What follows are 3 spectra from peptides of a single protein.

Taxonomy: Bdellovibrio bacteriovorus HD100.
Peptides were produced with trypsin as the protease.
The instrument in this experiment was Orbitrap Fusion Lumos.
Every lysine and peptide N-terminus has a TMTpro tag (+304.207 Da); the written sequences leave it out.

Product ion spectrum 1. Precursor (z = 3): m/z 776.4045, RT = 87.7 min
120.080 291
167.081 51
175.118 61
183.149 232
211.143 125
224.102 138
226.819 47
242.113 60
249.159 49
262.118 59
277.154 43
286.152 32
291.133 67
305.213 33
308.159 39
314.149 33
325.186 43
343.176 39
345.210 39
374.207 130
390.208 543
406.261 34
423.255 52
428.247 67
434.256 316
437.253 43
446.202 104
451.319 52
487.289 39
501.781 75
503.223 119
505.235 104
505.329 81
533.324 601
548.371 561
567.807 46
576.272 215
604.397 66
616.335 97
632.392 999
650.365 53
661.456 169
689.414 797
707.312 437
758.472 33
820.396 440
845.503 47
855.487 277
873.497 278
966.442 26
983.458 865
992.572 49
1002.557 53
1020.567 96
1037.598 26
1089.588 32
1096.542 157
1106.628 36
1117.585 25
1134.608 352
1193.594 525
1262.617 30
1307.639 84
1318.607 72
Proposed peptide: EVVGPSFNPIYIMADSGAR
P(correct): 99%
Ion assignments: 175.118 -> y1+, 390.208 -> y4+, 505.235 -> y5+, 576.272 -> y6+, 707.312 -> y7+, 820.396 -> y8+, 983.458 -> y9+, 1096.542 -> y10+, 1193.594 -> y11+, 1307.639 -> y12+, 434.256 -> b1+, 533.324 -> b2+, 632.392 -> b3+, 689.414 -> b4+, 873.497 -> b6+, 1020.567 -> b7+, 1134.608 -> b8+, 286.152 -> y3-NH3+, 855.487 -> b6-H2O+, 1002.557 -> b7-H2O+, 1117.585 -> b8-NH3+, 406.261 -> a1+, 505.329 -> a2+, 604.397 -> a3+, 845.503 -> a6+, 992.572 -> a7+, 183.149 -> internal PI-CO, 211.143 -> internal PI, 224.102 -> internal GPS-H2O, 242.113 -> internal GPS, 249.159 -> internal IY-CO, 262.118 -> internal FN, 277.154 -> internal IY, 325.186 -> internal NPI, 374.207 -> internal PIY, 446.202 -> internal PSFN, 487.289 -> internal PIYI, 120.080 -> imm. F, 305.213 -> cleaved tag

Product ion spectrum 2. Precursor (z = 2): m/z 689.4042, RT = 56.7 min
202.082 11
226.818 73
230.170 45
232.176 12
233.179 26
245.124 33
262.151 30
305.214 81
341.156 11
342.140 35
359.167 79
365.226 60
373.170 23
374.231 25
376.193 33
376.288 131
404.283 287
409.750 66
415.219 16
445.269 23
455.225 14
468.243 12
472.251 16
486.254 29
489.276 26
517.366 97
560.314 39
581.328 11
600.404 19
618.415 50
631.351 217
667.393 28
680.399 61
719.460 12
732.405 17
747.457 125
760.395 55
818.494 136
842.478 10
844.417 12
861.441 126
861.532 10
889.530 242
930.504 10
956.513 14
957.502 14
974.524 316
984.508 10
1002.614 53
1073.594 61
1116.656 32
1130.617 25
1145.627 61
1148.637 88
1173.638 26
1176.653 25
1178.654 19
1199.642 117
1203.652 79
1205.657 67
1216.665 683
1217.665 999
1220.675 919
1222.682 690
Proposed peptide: VLTEAAINSR
P(correct): 99%
Ion assignments: 262.151 -> y2+, 376.193 -> y3+, 489.276 -> y4+, 560.314 -> y5+, 631.351 -> y6+, 760.395 -> y7+, 861.441 -> y8+, 974.524 -> y9+, 404.283 -> b1+, 517.366 -> b2+, 618.415 -> b3+, 747.457 -> b4+, 818.494 -> b5+, 889.530 -> b6+, 1002.614 -> b7+, 1116.656 -> b8+, 245.124 -> y2-NH3+, 359.167 -> y3-NH3+, 472.251 -> y4-NH3+, 844.417 -> y8-NH3+, 956.513 -> y9-H2O+, 957.502 -> y9-NH3+, 600.404 -> b3-H2O+, 376.288 -> a1+, 719.460 -> a4+, 861.532 -> a6+, 680.399 -> parent-H2O++, 373.170 -> internal TEAA, 415.219 -> internal LTEA, 305.214 -> cleaved tag

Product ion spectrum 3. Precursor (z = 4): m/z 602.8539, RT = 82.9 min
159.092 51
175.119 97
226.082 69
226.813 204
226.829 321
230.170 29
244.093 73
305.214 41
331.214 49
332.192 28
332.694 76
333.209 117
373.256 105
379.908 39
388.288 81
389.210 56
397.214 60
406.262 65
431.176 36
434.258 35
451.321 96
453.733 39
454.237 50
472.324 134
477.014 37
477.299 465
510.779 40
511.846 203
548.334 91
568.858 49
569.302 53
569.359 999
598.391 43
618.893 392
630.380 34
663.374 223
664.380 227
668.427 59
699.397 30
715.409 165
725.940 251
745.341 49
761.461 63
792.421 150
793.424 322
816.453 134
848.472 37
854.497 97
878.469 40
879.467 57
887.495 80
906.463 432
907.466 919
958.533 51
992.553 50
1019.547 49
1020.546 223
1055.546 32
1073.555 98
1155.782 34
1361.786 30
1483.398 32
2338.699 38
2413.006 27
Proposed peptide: TALKDVVDAATNEVVVR
P(correct): 99%
Ion assignments: 175.119 -> y1+, 373.256 -> y3+, 472.324 -> y4+, 715.409 -> y6+, 816.453 -> y7+, 887.495 -> y8+, 958.533 -> y9+, 1073.555 -> y10+, 406.262 -> b1+, 477.299 -> b2+, 511.846 -> b4++, 569.359 -> b5++, 618.893 -> b6++, 668.427 -> b7++, 725.940 -> b8++, 761.461 -> b9++, 1055.546 -> y10-H2O+, 226.082 -> internal NE-H2O, 244.093 -> internal NE, 548.334 -> internal KD, 305.214 -> cleaved tag

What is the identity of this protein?
DNA-directed RNA polymerase subunit beta' (rpoC, Q6MJ10).

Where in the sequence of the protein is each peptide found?
EVVGPSFNPIYIMADSGAR (699-717), TALKDVVDAATNEVVVR (829-845), VLTEAAINSR (1311-1320).

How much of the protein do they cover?
The covered part amounts to 46 of 1375 residues (3%).